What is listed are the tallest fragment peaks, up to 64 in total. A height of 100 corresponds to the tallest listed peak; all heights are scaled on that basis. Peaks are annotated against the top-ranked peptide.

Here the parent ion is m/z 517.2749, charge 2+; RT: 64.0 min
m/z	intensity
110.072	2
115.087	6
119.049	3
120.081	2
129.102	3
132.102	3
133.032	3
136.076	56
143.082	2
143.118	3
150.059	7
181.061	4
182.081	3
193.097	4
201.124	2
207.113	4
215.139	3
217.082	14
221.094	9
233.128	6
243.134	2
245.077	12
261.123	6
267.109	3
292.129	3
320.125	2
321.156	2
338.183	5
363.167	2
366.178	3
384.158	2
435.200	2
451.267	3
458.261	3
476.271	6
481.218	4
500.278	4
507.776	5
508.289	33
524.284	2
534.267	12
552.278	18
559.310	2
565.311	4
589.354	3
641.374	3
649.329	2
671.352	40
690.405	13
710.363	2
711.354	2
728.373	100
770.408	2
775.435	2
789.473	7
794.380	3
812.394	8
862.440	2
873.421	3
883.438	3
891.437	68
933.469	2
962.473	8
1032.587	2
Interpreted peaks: 132.102 is y1+ +L | 476.271 is y4+ +KDT | 589.354 is y5+ +I | 690.405 is y6+ +T | 789.473 is y7+ +V | 245.077 is b2+ +DE | 215.139 is y2-H2O+ | 458.261 is y4-H2O+ | 217.082 is a2+
Candidate peptides:
1. DEVTIKDTL 0.90
Mods: none; Chemical formula: C44H76N10O18; Theoretical neutral mass: 1032.5339 Da; Mass error: +1.3 ppm; Share of listed intensity explained: 12%; Backbone bonds with an ion: 5 of 8; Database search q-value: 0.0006; Protein: Ubiquitin carboxyl-terminal hydrolase 34 (USP34, Q70CQ2); Residues: 2046-2054; Species: Homo sapiens; Order not shown by the fragments: D1-E2, K6-T8
Looks chimeric with: AAYGYGIRY, 2+, precursor 517.26. Ions: 143.082 is b2+ | 182.081 is y1+ | 338.183 is y2+ | 363.167 is b4+ | 451.267 is y3+ | 508.289 is y4+ | 671.352 is y5+ | 728.373 is y6+ | 891.437 is y7+ | 962.473 is y8+

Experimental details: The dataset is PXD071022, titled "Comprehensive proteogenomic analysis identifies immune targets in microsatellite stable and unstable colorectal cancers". Sample organism: Homo sapiens. Recorded for this sample: material: primary tumor tissue (large intestine); clinical group: colorectal adenocarcinoma; extract: HLA class I peptides (W6/32 immunoprecipitation). No protease was added before measurement. Tandem mass spectra were obtained on Orbitrap Ascend.